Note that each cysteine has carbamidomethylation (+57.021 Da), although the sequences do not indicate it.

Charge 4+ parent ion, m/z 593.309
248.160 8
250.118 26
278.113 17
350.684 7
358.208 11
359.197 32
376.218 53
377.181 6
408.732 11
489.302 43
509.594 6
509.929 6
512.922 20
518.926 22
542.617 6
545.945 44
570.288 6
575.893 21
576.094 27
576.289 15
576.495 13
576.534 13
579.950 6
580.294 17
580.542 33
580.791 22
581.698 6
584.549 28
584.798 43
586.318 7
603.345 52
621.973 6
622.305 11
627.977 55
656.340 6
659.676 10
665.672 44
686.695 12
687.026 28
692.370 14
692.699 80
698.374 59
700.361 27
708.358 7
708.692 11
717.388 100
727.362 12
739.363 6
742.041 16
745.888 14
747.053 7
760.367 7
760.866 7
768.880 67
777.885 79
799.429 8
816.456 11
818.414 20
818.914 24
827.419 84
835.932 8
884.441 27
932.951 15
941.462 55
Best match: NYVEELNRHLNATVNNLQTK, very strong
Modifications: none; Calculated monoisotopic mass: 2369.2088 Da; Cleavages seen: 10 of 19; Protein: Protein RUFY3 (Rufy3, Q9D394); Residues: 265-284; Taxon: Mus musculus
Annotated peaks: {"y2": 248.160, "a2": 250.118, "b2": 278.113, "y6-NH3++": 350.684, "y3-H2O": 358.208, "y6++": 359.197, "y3": 376.218, "b3": 377.181, "y7++": 408.732, "y4": 489.302, "b13+++": 518.926, "y5-NH3": 586.318, "y5": 603.345, "b16+++": 627.977, "b17+++": 665.672, "y18+++": 698.374, "y6-NH3": 700.361, "b18+++": 708.358, "b18+++ isotope": 708.692, "y6": 717.388, "b12++": 727.362, "b19+++": 742.041, "b13-H2O++": 768.880, "b13++": 777.885, "y7-NH3": 799.429, "y7": 816.456, "b14-H2O++": 818.414, "b14-H2O++ isotope": 818.914, "b14++": 827.419, "b15++": 884.441, "b16-NH3++": 932.951, "b16++": 941.462}

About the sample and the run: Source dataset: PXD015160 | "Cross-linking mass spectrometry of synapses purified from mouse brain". This sample is of Mus musculus origin. Cross-linking mass spectrometry of mouse hippocampal synaptosomes cross-linked with DSSO to map synaptic protein complexes. Three biologically independent replicates were analysed, each fractionated by strong cation exchange. Conditions of this sample: material: hippocampal synaptosomes; treatment: DSSO cross-linking. The peptides come from proteins digested with trypsin. Setup: LTQ Orbitrap, CID.